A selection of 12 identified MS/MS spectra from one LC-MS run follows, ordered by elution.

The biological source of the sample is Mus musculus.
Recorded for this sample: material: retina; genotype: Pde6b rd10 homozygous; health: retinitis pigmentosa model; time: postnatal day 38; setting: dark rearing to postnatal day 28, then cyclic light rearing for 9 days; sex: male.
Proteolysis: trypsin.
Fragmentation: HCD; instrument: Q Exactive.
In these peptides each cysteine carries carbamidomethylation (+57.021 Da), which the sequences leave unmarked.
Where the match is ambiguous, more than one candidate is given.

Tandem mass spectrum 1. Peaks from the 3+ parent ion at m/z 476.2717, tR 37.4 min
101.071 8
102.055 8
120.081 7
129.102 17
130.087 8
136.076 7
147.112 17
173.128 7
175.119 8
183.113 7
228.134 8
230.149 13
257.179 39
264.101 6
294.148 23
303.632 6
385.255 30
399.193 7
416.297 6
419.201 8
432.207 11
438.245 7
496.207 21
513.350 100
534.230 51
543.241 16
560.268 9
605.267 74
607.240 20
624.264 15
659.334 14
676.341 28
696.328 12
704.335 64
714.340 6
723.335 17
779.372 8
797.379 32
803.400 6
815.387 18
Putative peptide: EGIREETVPLRK (fairly confident, 90%)
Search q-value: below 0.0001
Source protein: Proteasome subunit beta type-1 (Psmb1, O09061)
Measured neutral mass: 1425.793 Da
Peak annotations:
101.071 8 ?
102.055 8 a1
120.081 7 ?
129.102 17 y1-H2O
130.087 8 y1-NH3
136.076 7 ?
147.112 17 y1
173.128 7 ?
175.119 8 ?
183.113 7 ?
228.134 8 ?
230.149 13 ?
257.179 39 y4^2
264.101 6 ?
294.148 23 ?
303.632 6 ?
385.255 30 ?
399.193 7 b7-H2O^2
416.297 6 y3
419.201 8 ?
432.207 11 ?
438.245 7 b4-H2O
496.207 21 ?
513.350 100 y4
534.230 51 ?
543.241 16 ?
560.268 9 ?
605.267 74 ?
607.240 20 ?
624.264 15 ?
659.334 14 ?
676.341 28 ?
696.328 12 b6-H2O
704.335 64 ?
714.340 6 b6
723.335 17 ?
779.372 8 ?
797.379 32 b7-H2O
803.400 6 ?
815.387 18 b7
Probably co-isolated: RFDDAVVQSDM(ox)K, charge 3, m/z 476.23; its peaks: 294.148: y2 | 419.201: b3 | 496.207: y4 | 534.230: b4 | 605.267: b5 | 624.264: y5 | 704.335: b6 | 723.335: y6 | 803.400: b7

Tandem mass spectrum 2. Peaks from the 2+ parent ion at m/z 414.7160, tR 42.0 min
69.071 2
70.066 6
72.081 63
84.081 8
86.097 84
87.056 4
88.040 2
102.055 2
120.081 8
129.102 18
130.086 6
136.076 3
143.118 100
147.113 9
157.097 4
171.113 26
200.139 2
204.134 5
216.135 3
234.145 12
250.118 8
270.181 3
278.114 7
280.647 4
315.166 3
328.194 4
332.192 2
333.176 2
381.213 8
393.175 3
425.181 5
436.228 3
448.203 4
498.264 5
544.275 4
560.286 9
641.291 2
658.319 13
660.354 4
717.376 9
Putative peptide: AVNYFSK (confident, 99%)
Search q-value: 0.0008
Measured neutral mass: 827.417 Da
Peak annotations:
69.071 2 ?
70.066 6 ?
72.081 63 imm. V
84.081 8 imm. K-NH3
86.097 84 ?
87.056 4 imm. N
88.040 2 ?
102.055 2 ?
120.081 8 imm. F
129.102 18 y1-H2O
130.086 6 y1-NH3
136.076 3 imm. Y
143.118 100 a2
147.113 9 y1
157.097 4 ?
171.113 26 b2
200.139 2 ?
204.134 5 ?
216.135 3 y2-H2O
234.145 12 y2
250.118 8 int(NY-CO)
270.181 3 ?
278.114 7 int(NY)
280.647 4 ?
315.166 3 ?
328.194 4 ?
332.192 2 ?
333.176 2 ?
381.213 8 y3
393.175 3 ?
425.181 5 int(NYF)
436.228 3 ?
448.203 4 ?
498.264 5 ?
544.275 4 y4
560.286 9 ?
641.291 2 y5-NH3
658.319 13 y5
660.354 4 ?
717.376 9 ?

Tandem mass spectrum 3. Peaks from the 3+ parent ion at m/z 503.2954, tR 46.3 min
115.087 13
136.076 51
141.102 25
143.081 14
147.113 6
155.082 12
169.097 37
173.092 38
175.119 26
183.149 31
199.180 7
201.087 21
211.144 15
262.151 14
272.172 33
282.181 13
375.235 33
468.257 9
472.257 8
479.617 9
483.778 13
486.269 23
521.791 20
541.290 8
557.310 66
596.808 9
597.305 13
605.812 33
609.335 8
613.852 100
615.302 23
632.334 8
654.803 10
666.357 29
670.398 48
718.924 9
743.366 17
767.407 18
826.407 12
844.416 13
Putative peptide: APIIAVTRNPQTAR (confident, 99%)
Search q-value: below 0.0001
Source protein: Pyruvate kinase PKM (Pkm, P52480)
Measured neutral mass: 1506.864 Da
Peak annotations:
115.087 13 ?
136.076 51 ?
141.102 25 a2
143.081 14 ?
147.113 6 ?
155.082 12 ?
169.097 37 b2
173.092 38 ?
175.119 26 y1
183.149 31 ?
199.180 7 ?
201.087 21 ?
211.144 15 ?
262.151 14 ?
272.172 33 ?
282.181 13 b3
375.235 33 ?
468.257 9 ?
472.257 8 y8^2
479.617 9 y13^3
483.778 13 ?
486.269 23 ?
521.791 20 y9^2
541.290 8 ?
557.310 66 y10^2
596.808 9 ?
597.305 13 ?
605.812 33 ?
609.335 8 ?
613.852 100 y11^2
615.302 23 ?
632.334 8 ?
654.803 10 ?
666.357 29 ?
670.398 48 y12^2
718.924 9 y13^2
743.366 17 ?
767.407 18 ?
826.407 12 ?
844.416 13 ?
Probably co-isolated: ERISEQTYQLSR, charge 3, m/z 503.93; its peaks: 262.151: y2 | 375.235: y3 | 486.269: b4 | 666.357: y5 | 743.366: b6 | 767.407: y6 | 844.416: b7

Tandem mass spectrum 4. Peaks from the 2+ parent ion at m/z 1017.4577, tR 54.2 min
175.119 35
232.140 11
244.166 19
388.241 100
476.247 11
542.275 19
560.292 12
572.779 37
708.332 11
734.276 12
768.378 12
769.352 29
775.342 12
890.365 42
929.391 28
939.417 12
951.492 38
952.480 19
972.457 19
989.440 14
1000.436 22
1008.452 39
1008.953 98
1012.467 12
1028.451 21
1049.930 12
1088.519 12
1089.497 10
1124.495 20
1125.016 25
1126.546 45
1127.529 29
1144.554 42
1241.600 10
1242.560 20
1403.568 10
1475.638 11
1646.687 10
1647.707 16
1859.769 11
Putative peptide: GVSGSCNIDVVCPEGDGRR (fairly confident, 90%)
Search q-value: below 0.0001
Source protein: Protease 1 (P15636)
Measured neutral mass: 2032.901 Da
Peak annotations:
175.119 35 y1
232.140 11 ?
244.166 19 ?
388.241 100 y3
476.247 11 ?
542.275 19 y5-H2O
560.292 12 y5
572.779 37 y10^2
708.332 11 ?
734.276 12 ?
768.378 12 y7-H2O
769.352 29 y7-NH3
775.342 12 b8
890.365 42 b9
929.391 28 y8-NH3
939.417 12 y17^2
951.492 38 ?
952.480 19 ?
972.457 19 ?
989.440 14 b10
1000.436 22 ?
1008.452 39 parent-H2O^2
1008.953 98 parent-NH3^2
1012.467 12 ?
1028.451 21 y9-NH3
1049.930 12 ?
1088.519 12 b11
1089.497 10 ?
1124.495 20 ?
1125.016 25 ?
1126.546 45 y10-H2O
1127.529 29 y10-NH3
1144.554 42 y10
1241.600 10 ?
1242.560 20 y11-NH3
1403.568 10 ?
1475.638 11 ?
1646.687 10 b16
1647.707 16 ?
1859.769 11 b18

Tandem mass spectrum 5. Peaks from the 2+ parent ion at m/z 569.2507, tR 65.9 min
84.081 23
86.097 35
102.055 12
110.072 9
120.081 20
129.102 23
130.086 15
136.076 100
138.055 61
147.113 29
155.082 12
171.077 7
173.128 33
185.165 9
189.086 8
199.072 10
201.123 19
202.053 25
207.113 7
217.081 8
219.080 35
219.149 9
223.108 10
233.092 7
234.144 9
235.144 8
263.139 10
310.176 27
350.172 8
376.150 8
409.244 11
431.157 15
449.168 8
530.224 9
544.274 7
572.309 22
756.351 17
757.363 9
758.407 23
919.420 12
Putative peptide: AM(ox)YPDYFSK (confident, 99%)
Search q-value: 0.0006
Source protein: NADH dehydrogenase [ubiquinone] 1 beta subcomplex subunit 9 (Ndufb9, Q9CQJ8)
Measured neutral mass: 1136.487 Da
Peak annotations:
84.081 23 imm. K-NH3
86.097 35 ?
102.055 12 ?
110.072 9 ?
120.081 20 imm. F
129.102 23 y1-H2O
130.086 15 y1-NH3
136.076 100 imm. Y
138.055 61 ?
147.113 29 y1
155.082 12 b2-CH4SO
171.077 7 ?
173.128 33 ?
185.165 9 ?
189.086 8 ?
199.072 10 ?
201.123 19 ?
202.053 25 ?
207.113 7 ?
217.081 8 ?
219.080 35 b2
219.149 9 ?
223.108 10 ?
233.092 7 ?
234.144 9 y2
235.144 8 ?
263.139 10 ?
310.176 27 ?
350.172 8 ?
376.150 8 int(YPD)
409.244 11 ?
431.157 15 ?
449.168 8 ?
530.224 9 b5-CH4SO
544.274 7 y4
572.309 22 ?
756.351 17 y6
757.363 9 ?
758.407 23 ?
919.420 12 y7

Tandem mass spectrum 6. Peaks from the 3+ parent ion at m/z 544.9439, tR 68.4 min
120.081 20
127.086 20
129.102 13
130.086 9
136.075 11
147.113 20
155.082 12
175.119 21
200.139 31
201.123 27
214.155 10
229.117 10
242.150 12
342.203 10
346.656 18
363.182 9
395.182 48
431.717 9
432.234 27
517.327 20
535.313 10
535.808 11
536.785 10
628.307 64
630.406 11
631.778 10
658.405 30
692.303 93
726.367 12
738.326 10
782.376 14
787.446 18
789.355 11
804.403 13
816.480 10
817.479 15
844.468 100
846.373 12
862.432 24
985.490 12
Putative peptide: RFQILEGPPESM(ox)GR (fairly confident, 90%)
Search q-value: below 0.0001
Source protein: Rab GDP dissociation inhibitor alpha (Gdi1, P50396)
Measured neutral mass: 1631.810 Da
Peak annotations:
120.081 20 imm. F
127.086 20 int(GP-CO)
129.102 13 ?
130.086 9 ?
136.075 11 ?
147.113 20 ?
155.082 12 int(GP)
175.119 21 y1
200.139 31 ?
201.123 27 ?
214.155 10 int(QI-CO)
229.117 10 ?
242.150 12 int(QI)
342.203 10 ?
346.656 18 y6^2
363.182 9 y7-CH4SO^2
395.182 48 y7^2
431.717 9 ?
432.234 27 b3
517.327 20 ?
535.313 10 ?
535.808 11 ?
536.785 10 ?
628.307 64 y6-CH4SO
630.406 11 a5
631.778 10 ?
658.405 30 b5
692.303 93 y6
726.367 12 ?
738.326 10 ?
782.376 14 y8-CH4SO
787.446 18 b6
789.355 11 y7
804.403 13 ?
816.480 10 ?
817.479 15 ?
844.468 100 b7
846.373 12 y8
862.432 24 ?
985.490 12 ?

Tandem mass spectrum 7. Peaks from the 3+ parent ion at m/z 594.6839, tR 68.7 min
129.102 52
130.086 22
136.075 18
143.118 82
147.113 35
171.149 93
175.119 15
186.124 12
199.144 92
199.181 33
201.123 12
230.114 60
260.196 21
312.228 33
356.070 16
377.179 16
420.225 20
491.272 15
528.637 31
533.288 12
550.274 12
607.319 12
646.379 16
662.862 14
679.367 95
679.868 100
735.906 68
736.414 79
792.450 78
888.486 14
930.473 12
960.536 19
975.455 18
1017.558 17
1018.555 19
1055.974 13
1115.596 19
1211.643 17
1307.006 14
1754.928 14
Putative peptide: VVLIGGKPDRVVECIK (fairly confident, 90%)
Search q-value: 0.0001
Source protein: Heterogeneous nuclear ribonucleoprotein K (Hnrnpk, P61979)
Measured neutral mass: 1781.030 Da
Peak annotations:
129.102 52 y1-H2O
130.086 22 y1-NH3
136.075 18 ?
143.118 82 ?
147.113 35 y1
171.149 93 a2
175.119 15 ?
186.124 12 int(GK)
199.144 92 b2
199.181 33 ?
201.123 12 ?
230.114 60 ?
260.196 21 y2
312.228 33 b3
356.070 16 ?
377.179 16 ?
420.225 20 y3
491.272 15 ?
528.637 31 y14^3
533.288 12 ?
550.274 12 ?
607.319 12 ?
646.379 16 ?
662.862 14 ?
679.367 95 y12^2
679.868 100 y12^2 isotope
735.906 68 y13^2
736.414 79 y13^2 isotope
792.450 78 y14^2
888.486 14 ?
930.473 12 ?
960.536 19 ?
975.455 18 ?
1017.558 17 ?
1018.555 19 ?
1055.974 13 ?
1115.596 19 y9
1211.643 17 ?
1307.006 14 ?
1754.928 14 ?

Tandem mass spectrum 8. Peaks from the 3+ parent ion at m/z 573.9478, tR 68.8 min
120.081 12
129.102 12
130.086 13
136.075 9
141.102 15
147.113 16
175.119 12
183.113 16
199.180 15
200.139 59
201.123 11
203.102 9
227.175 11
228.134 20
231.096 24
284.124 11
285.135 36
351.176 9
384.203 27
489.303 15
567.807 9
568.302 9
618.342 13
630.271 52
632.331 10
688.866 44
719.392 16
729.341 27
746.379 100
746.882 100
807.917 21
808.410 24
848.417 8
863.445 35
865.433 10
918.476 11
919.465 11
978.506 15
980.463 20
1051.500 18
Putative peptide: FHVMDVQGSTEASAIK (fairly confident, 90%)
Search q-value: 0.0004
Source protein: Protein disulfide-isomerase A4 (Pdia4, P08003)
Measured neutral mass: 1718.822 Da
Peak annotations:
120.081 12 imm. F
129.102 12 y1-H2O
130.086 13 y1-NH3
136.075 9 ?
141.102 15 ?
147.113 16 y1
175.119 12 ?
183.113 16 ?
199.180 15 ?
200.139 59 ?
201.123 11 y4-NH3^2
203.102 9 ?
227.175 11 ?
228.134 20 ?
231.096 24 ?
284.124 11 ?
285.135 36 b2
351.176 9 ?
384.203 27 b3
489.303 15 y5
567.807 9 ?
568.302 9 ?
618.342 13 y6
630.271 52 b5
632.331 10 ?
688.866 44 ?
719.392 16 y7
729.341 27 b6
746.379 100 ?
746.882 100 ?
807.917 21 ?
808.410 24 ?
848.417 8 ?
863.445 35 y9
865.433 10 ?
918.476 11 ?
919.465 11 ?
978.506 15 ?
980.463 20 ?
1051.500 18 ?

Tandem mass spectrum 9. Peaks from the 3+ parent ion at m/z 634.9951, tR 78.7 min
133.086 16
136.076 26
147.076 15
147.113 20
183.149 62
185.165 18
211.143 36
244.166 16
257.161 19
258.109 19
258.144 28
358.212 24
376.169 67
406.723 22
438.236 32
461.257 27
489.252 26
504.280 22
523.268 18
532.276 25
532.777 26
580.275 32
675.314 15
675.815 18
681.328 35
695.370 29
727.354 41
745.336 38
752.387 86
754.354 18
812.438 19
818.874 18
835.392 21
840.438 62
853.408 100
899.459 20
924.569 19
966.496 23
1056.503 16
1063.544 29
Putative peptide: IQHGFSGIPITATGTMGSK (fairly confident, 90%)
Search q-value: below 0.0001
Source protein: Inosine-5'-monophosphate dehydrogenase 1 (Impdh1, P50096)
Measured neutral mass: 1901.963 Da
Peak annotations:
133.086 16 ?
136.076 26 ?
147.076 15 ?
147.113 20 y1
183.149 62 ?
185.165 18 ?
211.143 36 ?
244.166 16 ?
257.161 19 ?
258.109 19 ?
258.144 28 int(SGI)
358.212 24 ?
376.169 67 ?
406.723 22 ?
438.236 32 ?
461.257 27 ?
489.252 26 ?
504.280 22 ?
523.268 18 y11-H2O^2
532.276 25 y11^2
532.777 26 y11^2 isotope
580.275 32 y6
675.314 15 ?
675.815 18 ?
681.328 35 y7
695.370 29 ?
727.354 41 b7
745.336 38 ?
752.387 86 ?
754.354 18 ?
812.438 19 a8
818.874 18 ?
835.392 21 y9-H2O
840.438 62 b8
853.408 100 y9
899.459 20 ?
924.569 19 ?
966.496 23 y10
1056.503 16 ?
1063.544 29 y11

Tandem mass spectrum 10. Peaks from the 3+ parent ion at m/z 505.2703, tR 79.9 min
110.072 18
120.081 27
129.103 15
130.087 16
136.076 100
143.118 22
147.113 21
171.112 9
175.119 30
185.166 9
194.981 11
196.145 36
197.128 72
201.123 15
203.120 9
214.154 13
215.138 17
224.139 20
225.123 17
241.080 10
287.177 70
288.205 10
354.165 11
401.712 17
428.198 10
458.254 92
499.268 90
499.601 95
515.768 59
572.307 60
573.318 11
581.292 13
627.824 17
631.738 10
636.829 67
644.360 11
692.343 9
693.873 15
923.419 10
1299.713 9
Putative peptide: QLELDLNDERLR (confident, 99%)
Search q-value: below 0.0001
Source protein: Unconventional myosin-Va (Myo5a, Q99104)
Measured neutral mass: 1512.789 Da
Peak annotations:
110.072 18 ?
120.081 27 ?
129.103 15 ?
130.087 16 ?
136.076 100 ?
143.118 22 ?
147.113 21 ?
171.112 9 ?
175.119 30 y1
185.166 9 ?
194.981 11 ?
196.145 36 ?
197.128 72 ?
201.123 15 ?
203.120 9 ?
214.154 13 a2
215.138 17 ?
224.139 20 b2-H2O
225.123 17 b2-NH3
241.080 10 ?
287.177 70 y4^2
288.205 10 y2
354.165 11 b3-NH3
401.712 17 y6^2
428.198 10 ?
458.254 92 y7^2
499.268 90 parent-H2O^3
499.601 95 parent-NH3^3
515.768 59 y8^2
572.307 60 y9^2
573.318 11 ?
581.292 13 b5-H2O
627.824 17 y10-H2O^2
631.738 10 ?
636.829 67 y10^2
644.360 11 ?
692.343 9 ?
693.873 15 ?
923.419 10 ?
1299.713 9 ?

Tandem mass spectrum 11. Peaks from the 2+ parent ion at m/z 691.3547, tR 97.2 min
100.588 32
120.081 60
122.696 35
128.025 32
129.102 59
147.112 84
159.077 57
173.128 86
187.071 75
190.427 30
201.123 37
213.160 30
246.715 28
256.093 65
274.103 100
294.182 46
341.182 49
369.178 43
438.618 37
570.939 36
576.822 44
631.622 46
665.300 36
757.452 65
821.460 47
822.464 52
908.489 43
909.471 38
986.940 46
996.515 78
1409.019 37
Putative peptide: DASLSSPVM(ox)LAFK (confident, 99%)
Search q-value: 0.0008
Source protein: Translin-associated protein X (Tsnax, Q9QZE7)
Measured neutral mass: 1380.695 Da
Peak annotations:
100.588 32 ?
120.081 60 imm. F
122.696 35 ?
128.025 32 ?
129.102 59 y1-H2O
147.112 84 y1
159.077 57 a2
173.128 86 ?
187.071 75 b2
190.427 30 ?
201.123 37 ?
213.160 30 ?
246.715 28 ?
256.093 65 b3-H2O
274.103 100 b3
294.182 46 y2
341.182 49 ?
369.178 43 b4-H2O
438.618 37 ?
570.939 36 ?
576.822 44 ?
631.622 46 ?
665.300 36 ?
757.452 65 ?
821.460 47 y7
822.464 52 ?
908.489 43 y8
909.471 38 ?
986.940 46 ?
996.515 78 ?
1409.019 37 ?

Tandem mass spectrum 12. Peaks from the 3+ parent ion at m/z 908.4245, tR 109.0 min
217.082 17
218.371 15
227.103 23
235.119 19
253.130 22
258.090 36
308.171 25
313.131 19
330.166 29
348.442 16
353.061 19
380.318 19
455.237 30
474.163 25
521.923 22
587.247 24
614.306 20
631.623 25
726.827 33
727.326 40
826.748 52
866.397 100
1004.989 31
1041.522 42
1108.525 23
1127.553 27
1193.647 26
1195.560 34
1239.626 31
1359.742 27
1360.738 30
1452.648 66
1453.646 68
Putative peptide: SEIANVQSGANSLPCSELPCDLSFK (fairly confident, 90%)
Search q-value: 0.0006
Source protein: Reticulon-4 (Rtn4, Q99P72)
Measured neutral mass: 2722.252 Da
Peak annotations:
217.082 17 b2
218.371 15 ?
227.103 23 ?
235.119 19 ?
253.130 22 ?
258.090 36 ?
308.171 25 ?
313.131 19 ?
330.166 29 b3
348.442 16 ?
353.061 19 ?
380.318 19 ?
455.237 30 ?
474.163 25 int(PCSE)
521.923 22 ?
587.247 24 int(PCSEL)
614.306 20 b6
631.623 25 ?
726.827 33 y12^2
727.326 40 y12^2 isotope
826.748 52 ?
866.397 100 y7
1004.989 31 ?
1041.522 42 ?
1108.525 23 y9
1127.553 27 ?
1193.647 26 ?
1195.560 34 y10
1239.626 31 ?
1359.742 27 ?
1360.738 30 ?
1452.648 66 y12
1453.646 68 y12 isotope